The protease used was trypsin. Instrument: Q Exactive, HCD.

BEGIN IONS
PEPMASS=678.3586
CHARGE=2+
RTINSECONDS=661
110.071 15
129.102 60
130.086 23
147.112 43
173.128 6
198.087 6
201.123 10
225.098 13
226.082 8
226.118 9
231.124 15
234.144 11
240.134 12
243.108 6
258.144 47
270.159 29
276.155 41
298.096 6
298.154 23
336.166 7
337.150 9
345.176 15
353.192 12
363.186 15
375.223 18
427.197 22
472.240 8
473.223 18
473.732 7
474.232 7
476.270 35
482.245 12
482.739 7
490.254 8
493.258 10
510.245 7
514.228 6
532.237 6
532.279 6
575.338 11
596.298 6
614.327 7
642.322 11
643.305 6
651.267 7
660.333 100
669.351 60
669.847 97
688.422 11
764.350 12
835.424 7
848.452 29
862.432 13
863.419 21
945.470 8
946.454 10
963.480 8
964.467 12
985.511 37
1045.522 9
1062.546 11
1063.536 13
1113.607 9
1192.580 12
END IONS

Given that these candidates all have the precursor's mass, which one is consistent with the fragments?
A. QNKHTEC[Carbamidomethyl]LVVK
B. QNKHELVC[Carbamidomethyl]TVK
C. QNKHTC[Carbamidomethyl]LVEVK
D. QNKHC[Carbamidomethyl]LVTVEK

Candidate D. Matching b and y ions: 7 for A, 7 for B, 8 for C and 12 for D.

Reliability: near certain, 99%
Fragment ions: {"immonium H": 110.071, "y1-H2O+": 129.102, "y1-NH3+": 130.086, "y1+": 147.112, "int VT-CO": 173.128, "int VT": 201.123, "b2-H2O+": 225.098, "b2-NH3+": 226.082, "b2+": 243.108, "y2-H2O+": 258.144, "y2+": 276.155, "int HC[Carbamidomethyl]": 298.096, "b3-H2O+": 353.192, "y3+": 375.223, "y4+": 476.270, "b8-H2O++": 482.245, "b8-NH3++": 482.739, "b4-H2O+": 490.254, "y8++": 493.258, "int HC[Carbamidomethyl]LV": 510.245, "y5+": 575.338, "b10-H2O++": 596.298, "y10++": 614.327, "b5-NH3+": 651.267, "prec-H2O++": 669.351, "prec-NH3++": 669.847, "y6+": 688.422, "b6-NH3+": 764.350, "y7+": 848.452, "b7-H2O+": 862.432, "b7-NH3+": 863.419, "b8-H2O+": 963.480, "b8-NH3+": 964.467, "y8+": 985.511, "b9-H2O+": 1062.546, "b9-NH3+": 1063.536, "y9+": 1113.607, "b10-NH3+": 1192.580}